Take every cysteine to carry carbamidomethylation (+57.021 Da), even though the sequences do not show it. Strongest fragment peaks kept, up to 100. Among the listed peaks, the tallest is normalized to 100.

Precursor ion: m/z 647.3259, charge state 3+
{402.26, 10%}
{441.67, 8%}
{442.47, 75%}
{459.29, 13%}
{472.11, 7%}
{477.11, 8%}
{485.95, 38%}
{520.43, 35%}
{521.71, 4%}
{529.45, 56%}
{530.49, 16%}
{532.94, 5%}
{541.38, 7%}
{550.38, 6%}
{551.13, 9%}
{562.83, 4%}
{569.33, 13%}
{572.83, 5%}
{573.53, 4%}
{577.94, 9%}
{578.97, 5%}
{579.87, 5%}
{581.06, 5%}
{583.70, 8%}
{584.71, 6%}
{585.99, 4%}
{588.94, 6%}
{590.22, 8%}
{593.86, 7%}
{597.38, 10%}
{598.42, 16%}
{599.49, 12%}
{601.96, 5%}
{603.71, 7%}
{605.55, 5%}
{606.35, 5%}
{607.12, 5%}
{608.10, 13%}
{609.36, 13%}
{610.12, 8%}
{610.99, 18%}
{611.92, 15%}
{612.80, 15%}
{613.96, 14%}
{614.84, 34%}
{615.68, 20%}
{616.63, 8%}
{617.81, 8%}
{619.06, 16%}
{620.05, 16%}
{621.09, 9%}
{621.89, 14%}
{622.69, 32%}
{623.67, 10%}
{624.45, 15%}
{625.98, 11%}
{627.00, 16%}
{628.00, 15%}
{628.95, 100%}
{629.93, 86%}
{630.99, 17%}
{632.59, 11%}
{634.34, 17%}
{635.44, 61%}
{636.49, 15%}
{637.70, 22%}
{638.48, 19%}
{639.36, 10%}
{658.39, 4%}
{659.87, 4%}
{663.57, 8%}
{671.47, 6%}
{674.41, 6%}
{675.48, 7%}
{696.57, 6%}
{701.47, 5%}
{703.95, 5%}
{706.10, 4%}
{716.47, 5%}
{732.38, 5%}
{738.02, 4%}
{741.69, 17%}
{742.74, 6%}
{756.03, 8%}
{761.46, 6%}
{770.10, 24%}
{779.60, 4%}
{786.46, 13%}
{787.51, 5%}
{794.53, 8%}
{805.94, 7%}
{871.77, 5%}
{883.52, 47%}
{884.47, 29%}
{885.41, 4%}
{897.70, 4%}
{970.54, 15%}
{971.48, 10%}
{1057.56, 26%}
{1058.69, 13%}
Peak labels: 402.26 y4, 459.29 y5, 658.39 y7, 786.46 y9, 883.52 y10, 442.47 y10++, 621.89 y15++, 671.47 y16++, 1057.56 b12, 529.45 b12++, 577.94 b13++, 741.69 b17++, 770.10 b18++, 520.43 b12-H2O++, 485.95 y11++ or b11++, 970.54 y11 or b11, 787.51 y9 13C, 884.47 y10 13C, 1058.69 b12 13C
Proposed peptide: AQGRGEVGSGASPGAQAGPSAK 99%
Modifications: none
Chemical formula: C78H130N28O30
Theoretical neutral mass: 1938.9508 Da
Explained intensity: 31%
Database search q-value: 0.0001
Observed mass: 1938.956 Da
Order not shown by the fragments: A1-E6, G8-S12, G14-A15, Q16-A17, P19-K22

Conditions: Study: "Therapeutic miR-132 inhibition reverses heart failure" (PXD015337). The sample was prepared from Rattus norvegicus. Sample conditions: material: neonatal rat cardiomyocytes, membrane protein fraction. Peptides were produced with trypsin as the protease. Spectra were acquired on Orbitrap Fusion Lumos. Expect fragment mass errors of up to 0.5 m/z.